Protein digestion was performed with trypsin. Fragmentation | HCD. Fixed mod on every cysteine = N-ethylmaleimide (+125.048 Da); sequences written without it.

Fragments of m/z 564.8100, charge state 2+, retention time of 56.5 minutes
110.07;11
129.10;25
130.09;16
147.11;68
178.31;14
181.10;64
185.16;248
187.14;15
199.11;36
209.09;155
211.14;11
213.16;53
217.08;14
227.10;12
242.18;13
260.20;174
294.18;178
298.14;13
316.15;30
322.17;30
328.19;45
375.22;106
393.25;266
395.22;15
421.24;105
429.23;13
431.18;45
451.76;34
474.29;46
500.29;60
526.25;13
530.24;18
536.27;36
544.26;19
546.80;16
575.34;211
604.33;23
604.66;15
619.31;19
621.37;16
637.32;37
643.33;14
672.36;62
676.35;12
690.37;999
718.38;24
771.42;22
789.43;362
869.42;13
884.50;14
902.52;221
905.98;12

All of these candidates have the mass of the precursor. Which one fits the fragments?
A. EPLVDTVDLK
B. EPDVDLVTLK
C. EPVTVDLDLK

Best fit: A
A count of matched b and y ions gives 13 for A, 7 for B and 8 for C.

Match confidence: high
Peak identities: y6 at 690.37; y7 at 789.43; internal LV-CO at 185.16; y8 at 902.52; y5 at 575.34; y2 at 260.20; b2-H2O at 209.09; y3 at 375.22; b4-H2O at 421.24; y1 at 147.11; y6-H2O at 672.36; y9++ at 500.29; internal LV at 213.16; y4 at 474.29; internal DTVD at 431.18; internal LVD at 328.19; b6-H2O at 637.32; b5-H2O at 536.27; a2 at 199.11; y8++ at 451.76; internal VDT at 316.15; b3-H2O at 322.17; y1-H2O at 129.10; y7-H2O at 771.42; y1-NH3 at 130.09; y7++ at 395.22; y8-H2O at 884.50; internal DT at 217.08; internal VDT-H2O at 298.14; y2-H2O at 242.18; internal LVDT at 429.23; b8 at 869.42; b2 at 227.10; internal PL at 211.14